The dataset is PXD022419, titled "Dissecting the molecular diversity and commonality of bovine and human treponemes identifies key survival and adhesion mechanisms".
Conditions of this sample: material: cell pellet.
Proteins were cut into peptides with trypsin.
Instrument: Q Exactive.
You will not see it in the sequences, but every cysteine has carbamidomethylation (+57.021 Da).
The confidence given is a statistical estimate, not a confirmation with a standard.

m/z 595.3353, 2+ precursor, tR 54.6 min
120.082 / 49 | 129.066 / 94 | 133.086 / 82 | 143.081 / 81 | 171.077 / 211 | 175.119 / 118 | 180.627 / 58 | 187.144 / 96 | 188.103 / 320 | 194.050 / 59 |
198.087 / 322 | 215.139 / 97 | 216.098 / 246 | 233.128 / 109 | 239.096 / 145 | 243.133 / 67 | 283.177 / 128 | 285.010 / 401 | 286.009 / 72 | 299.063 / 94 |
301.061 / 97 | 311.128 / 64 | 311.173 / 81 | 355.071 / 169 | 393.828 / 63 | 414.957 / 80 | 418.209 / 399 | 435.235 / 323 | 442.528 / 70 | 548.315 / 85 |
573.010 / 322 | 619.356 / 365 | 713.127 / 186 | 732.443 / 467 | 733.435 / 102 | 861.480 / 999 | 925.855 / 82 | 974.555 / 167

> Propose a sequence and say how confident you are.
NTIELAIPYR
Conf.: very high

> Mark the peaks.
175.119 [y1]; 187.144 [internal-TI-CO]; 188.103 [a2]; 198.087 [b2-H2O]; 215.139 [internal-TI]; 216.098 [b2]; 243.133 [internal-IE]; 311.173 [b3-H2O]; 418.209 [y3-NH3]; 435.235 [y3]; 548.315 [y4]; 619.356 [y5]; 732.443 [y6]; 861.480 [y7]; 974.555 [y8]